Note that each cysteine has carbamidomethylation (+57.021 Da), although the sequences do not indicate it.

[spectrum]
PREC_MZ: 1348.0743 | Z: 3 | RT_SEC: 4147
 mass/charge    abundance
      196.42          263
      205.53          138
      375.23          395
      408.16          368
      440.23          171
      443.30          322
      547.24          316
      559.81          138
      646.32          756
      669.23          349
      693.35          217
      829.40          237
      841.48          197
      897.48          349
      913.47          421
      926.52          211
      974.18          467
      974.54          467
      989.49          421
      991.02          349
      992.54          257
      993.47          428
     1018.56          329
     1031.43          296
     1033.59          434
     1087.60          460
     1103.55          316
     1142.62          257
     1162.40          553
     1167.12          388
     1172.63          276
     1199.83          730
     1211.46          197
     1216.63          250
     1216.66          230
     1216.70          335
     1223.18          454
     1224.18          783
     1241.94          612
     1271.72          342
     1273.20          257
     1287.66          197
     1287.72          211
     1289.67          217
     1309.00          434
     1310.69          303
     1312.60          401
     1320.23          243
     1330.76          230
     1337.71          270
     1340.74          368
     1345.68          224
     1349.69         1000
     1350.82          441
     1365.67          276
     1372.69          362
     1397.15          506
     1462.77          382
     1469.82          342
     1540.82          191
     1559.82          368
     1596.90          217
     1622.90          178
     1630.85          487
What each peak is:
y3	375.23
y11	1087.60
y13	1287.72
y25^2	1223.18
y30^2	1469.82
b5	547.24
b6	646.32
b9	989.49
b10	1103.55
b11	1216.63
b12	1287.66
b15	1596.90
y27-H2O^2	1320.23
What it could be:
1. QASPYVPFVNIAPIVGGTNGISPIFLTTVDVTGGIGIDLK isolated at M+1: speculative, 20%
2. QASPYVPFVNIAPIVGGTN(deam)GISPIFLTTVDVTGGIGIDLK: speculative, 10%
3. AQSPYVPFVNIAPIVGGTNGISPIFLTTVDVTGGIGIDLK isolated at M+1: speculative, 10%
4. another sequence or form: tentative, 60%

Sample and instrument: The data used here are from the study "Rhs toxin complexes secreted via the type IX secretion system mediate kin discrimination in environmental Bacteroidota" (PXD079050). Sample: Chryseobacterium nematophagum. Sample details: material: culture supernatant (secreted proteins); time: overnight culture; extract: TCA precipitation. Proteins were proteolysed with trypsin. Measured on timsTOF HT.